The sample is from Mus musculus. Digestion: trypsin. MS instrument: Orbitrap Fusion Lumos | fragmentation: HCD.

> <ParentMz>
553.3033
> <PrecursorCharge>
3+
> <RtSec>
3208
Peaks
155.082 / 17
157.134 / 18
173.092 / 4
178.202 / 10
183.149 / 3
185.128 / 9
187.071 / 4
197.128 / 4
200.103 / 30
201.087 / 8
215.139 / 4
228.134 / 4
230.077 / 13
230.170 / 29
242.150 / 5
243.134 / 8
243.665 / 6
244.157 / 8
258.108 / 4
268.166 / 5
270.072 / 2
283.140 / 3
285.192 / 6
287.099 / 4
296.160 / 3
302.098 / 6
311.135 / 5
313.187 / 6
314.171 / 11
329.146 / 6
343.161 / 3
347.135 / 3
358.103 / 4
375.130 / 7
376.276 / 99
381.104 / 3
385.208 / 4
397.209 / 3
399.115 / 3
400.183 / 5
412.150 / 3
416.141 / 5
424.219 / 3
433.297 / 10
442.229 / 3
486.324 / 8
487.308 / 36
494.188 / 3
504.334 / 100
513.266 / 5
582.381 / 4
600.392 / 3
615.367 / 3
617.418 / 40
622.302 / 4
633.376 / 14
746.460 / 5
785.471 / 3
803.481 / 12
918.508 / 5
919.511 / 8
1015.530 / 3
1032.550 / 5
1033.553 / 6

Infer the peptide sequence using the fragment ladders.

The precursor sits at m/z 553.3033 with charge 3+, so the neutral mass is 1656.888 Da.

From the C-terminus, the y series, with water plus one proton (19.018) as its origin:
y1 376.276: +357.258 = K(+229.16)
y2 504.334: +128.058 = Q
y3 617.418: +113.084 = L/I
y4 746.460: +129.042 = E
y5 803.481: +57.021 = G
y6 918.508: +115.027 = D
y7 1032.550: +114.042 = N
Last y ion to MH+: 625.35 = an unassigned stretch

b fragments, read from the N-terminus, starting with one proton (1.007):
b 200.103: +199.096 = a gap that fits A + Q (order open)
b 313.187: +113.084 = L/I
b 442.229: +129.042 = E
b 513.266: +71.037 = A

The complement of y 1032.550 lies 113.09 from b 513.266: L/I

Putting the steps together: [gap 199.096]LEALNDGELQK(tmt). This is not a full sequence. Mass does not tell L from I, so L stands for either.

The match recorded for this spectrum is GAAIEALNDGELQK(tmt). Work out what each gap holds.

GAA accounts for the 199.096 gap (calc. 199.096).
The peptide's calculated mass is 1656.889 Da.

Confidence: secure
Fragment ions: int. AI-CO (157.134), int. EA-CO (173.092), int. AI (185.128), int. GE (187.071), b3 (200.103), int. EA (201.087), int. IE-CO (215.139), int. LN (228.134), int. ND (230.077), cleaved tag (230.170), int. LQ (242.150), int. IE (243.134), y2-NH3(2+) (244.157), a4 (285.192), int. NDG (287.099), int. AIE-H2O (296.160), int. DGE (302.098), b4 (313.187), int. AIE (314.171), int. LND (343.161), y1 (376.276), int. AAIE (385.208), int. LNDG (400.183), int. NDGE (416.141), b5-H2O (424.219), b5 (442.229), y2-H2O (486.324), y2-NH3 (487.308), y2 (504.334), b6 (513.266), y3-NH3 (600.392), y3 (617.418), y4 (746.460), y5-H2O (785.471), y5 (803.481), y6 (918.508), y7-NH3 (1015.530), y7 (1032.550), y7 isotope (1033.553)